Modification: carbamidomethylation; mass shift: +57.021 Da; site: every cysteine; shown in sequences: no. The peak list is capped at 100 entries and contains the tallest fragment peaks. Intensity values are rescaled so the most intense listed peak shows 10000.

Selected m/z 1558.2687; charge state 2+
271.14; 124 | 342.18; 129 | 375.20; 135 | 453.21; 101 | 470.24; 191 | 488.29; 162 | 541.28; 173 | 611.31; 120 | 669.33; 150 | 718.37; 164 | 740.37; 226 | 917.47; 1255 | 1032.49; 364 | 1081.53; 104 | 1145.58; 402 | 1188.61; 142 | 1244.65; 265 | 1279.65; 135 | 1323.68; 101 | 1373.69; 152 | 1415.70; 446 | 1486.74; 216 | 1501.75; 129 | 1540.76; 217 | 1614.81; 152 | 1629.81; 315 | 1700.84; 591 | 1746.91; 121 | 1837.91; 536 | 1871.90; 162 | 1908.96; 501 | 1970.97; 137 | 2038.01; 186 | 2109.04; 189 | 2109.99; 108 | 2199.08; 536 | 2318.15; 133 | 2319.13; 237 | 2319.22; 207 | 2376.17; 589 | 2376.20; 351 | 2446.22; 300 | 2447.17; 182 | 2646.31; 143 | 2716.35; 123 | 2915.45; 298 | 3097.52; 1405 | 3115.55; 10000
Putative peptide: AQAQAAQAGPLAEAHAQQEVLDAQTELAER
Chance of being right: 0.98
Other contenders: none
Modifications: none
Molecular formula: C130H211N41O48
Monoisotopic mass: 3114.5330 Da
Matched intensity: 83%
Bond coverage: 20 of 29
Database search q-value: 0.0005
Protein's organism: Streptomyces rimosus
Neutral mass: 3114.523 Da
Annotated peaks: b3+ = 271.14; int. AQAA = 342.18; y3+ = 375.20; b5-NH3+ = 453.21; b5+ = 470.24; y4+ = 488.29; b6+ = 541.28; b7+ = 669.33; y6+ = 718.37; b8+ = 740.37; y8+ = 917.47; y9+ = 1032.49; y10+ = 1145.58; y22++ = 1188.61; y11+ = 1244.65; y24-NH3++ = 1279.65; y25++ = 1323.68; y12+ = 1373.69; b15+ = 1415.70; b16+ = 1486.74; y13+ = 1501.75; b17+ = 1614.81; y14+ = 1629.81; y15+ = 1700.84; y16+ = 1837.91; b19+ = 1871.90; y17+ = 1908.96; b20+ = 1970.97; y18+ = 2038.01; y19+ = 2109.04; b22+ = 2199.08; y22+ = 2376.17; y25+ = 2646.31; precursor+ = 3115.55

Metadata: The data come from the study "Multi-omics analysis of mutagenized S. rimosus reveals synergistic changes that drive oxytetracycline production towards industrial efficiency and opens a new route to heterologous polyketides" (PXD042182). The sample originates from Streptomyces rimosus subsp. rimosus. The protease here was trypsin. Analysis was carried out on Q Exactive HF. Fragment peaks have been charge-reduced to 1+ wherever their charge could be determined.